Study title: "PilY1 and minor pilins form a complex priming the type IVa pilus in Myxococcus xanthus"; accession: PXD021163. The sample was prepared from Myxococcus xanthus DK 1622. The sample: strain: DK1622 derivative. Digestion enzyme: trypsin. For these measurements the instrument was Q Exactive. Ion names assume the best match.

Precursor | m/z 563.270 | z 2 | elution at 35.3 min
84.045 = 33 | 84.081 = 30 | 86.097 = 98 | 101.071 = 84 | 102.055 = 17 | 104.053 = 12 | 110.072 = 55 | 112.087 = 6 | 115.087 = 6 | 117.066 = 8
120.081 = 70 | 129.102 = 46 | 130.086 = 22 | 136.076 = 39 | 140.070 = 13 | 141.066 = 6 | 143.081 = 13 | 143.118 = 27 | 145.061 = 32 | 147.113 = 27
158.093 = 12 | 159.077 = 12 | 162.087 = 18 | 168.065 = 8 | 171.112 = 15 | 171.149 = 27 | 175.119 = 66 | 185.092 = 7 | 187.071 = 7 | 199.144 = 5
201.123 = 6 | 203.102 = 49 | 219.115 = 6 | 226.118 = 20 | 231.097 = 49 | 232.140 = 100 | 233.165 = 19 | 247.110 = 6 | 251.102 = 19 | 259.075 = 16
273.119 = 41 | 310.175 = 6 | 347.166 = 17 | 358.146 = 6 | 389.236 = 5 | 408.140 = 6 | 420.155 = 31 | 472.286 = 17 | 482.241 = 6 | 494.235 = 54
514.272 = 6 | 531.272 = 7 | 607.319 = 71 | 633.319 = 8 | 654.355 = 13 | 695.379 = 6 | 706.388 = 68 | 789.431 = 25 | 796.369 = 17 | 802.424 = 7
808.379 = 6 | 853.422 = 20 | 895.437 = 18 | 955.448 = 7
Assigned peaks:
232.140	y_2
86.097	L/I immonium
101.071	Q immonium
607.319	y_5
120.081	F immonium
706.388	y_6
175.119	y_1
494.235	y_4
273.119	b_3
84.045	Q-NH3 immonium
145.061	b_2
420.155	b_4
853.422	y_7
347.166	y_3
158.093	y_1-NH3
104.053	M immonium
117.066	a_2
531.272	p-CH4SO++
247.110	internal-M[Oxidation]V
112.087	R-NH3 immonium
482.241	y_8-H2O++
219.115	internal-M[Oxidation]V-CO
Possible peptides:
1. SGQM[Oxidation]VLFDGR | 0.99
PTMs: oxidation on M4
Formula: C47H76N14O16S
Calculated monoisotopic mass: 1124.5284 Da
Share of listed intensity explained: 54%
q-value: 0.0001
Species: Myxococcus xanthus